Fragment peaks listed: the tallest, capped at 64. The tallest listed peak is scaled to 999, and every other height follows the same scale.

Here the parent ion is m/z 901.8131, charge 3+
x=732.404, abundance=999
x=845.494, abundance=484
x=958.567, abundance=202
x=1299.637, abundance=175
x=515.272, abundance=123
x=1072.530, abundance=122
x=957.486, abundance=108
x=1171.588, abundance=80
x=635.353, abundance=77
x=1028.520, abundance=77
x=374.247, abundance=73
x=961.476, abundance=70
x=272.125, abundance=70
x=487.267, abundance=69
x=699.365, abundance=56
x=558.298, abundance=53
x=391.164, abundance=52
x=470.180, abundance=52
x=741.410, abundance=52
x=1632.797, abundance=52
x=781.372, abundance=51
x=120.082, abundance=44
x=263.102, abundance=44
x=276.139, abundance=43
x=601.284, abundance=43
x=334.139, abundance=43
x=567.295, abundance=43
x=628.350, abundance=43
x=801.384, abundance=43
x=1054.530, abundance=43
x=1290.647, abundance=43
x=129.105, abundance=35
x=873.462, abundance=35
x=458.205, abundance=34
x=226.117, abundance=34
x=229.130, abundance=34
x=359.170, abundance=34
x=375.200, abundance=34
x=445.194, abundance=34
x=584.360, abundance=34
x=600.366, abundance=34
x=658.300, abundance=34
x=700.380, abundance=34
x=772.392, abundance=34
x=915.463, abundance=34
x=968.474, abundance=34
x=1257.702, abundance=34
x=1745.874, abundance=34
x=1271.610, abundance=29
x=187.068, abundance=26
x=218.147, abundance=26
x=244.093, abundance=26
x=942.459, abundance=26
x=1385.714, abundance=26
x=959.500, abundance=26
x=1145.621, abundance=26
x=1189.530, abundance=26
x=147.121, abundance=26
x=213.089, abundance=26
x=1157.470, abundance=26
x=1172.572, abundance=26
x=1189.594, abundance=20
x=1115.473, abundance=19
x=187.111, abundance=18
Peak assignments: y2 +AK (218.147) | y4 +GV (374.247) | y7 +GGF (635.353) | y8 +P (732.404) | y9 +I (845.494) | y10 +I (958.567) | y13 +DAL (1257.702) | b3 +GDV (272.125) | b6 +TDL (601.284) | b9 +DKL (957.486) | b10 +D (1072.530) | b11 +V (1171.588) | b13 +GA (1299.637) | b15++ +FD (781.372) | b16 +A (1632.797) | b17 +L (1745.874) | b5-H2O (470.180) | b21-H2O++ (1054.530) | internal FD (263.102) | internal AFD (334.139) | internal PGGF (359.170) | internal GAFD (391.164) | internal TDLD (445.194) | imm F (120.082)
Peptide matches:
* GDVTDLDKLDVGAFDALIIPGGFGVAK, probability 0.99
PTMs: none | Molecular formula: C123H195N29O39 | Monoisotopic mass: 2702.4167 Da | Precursor error: +0.3 ppm | Share of listed intensity explained: 66% | Bonds covered: 15 of 26 | Neutral mass: 2702.417 Da | Residues whose order the peaks leave open: G1-V3, T4-L6, D7-L9, G12-A13, G21-F23, G24-V25, A26-K27

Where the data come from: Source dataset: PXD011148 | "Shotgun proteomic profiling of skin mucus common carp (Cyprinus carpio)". Taxon: Cyprinus carpio. Recorded for this sample: material: skin mucus; treatment: Ichthyophthirius multifiliis exposure by cohabitation; time: 1 day post-exposure; group: exposed 1 day. The peptides come from proteins digested with trypsin. Source instrument: TripleTOF 5600.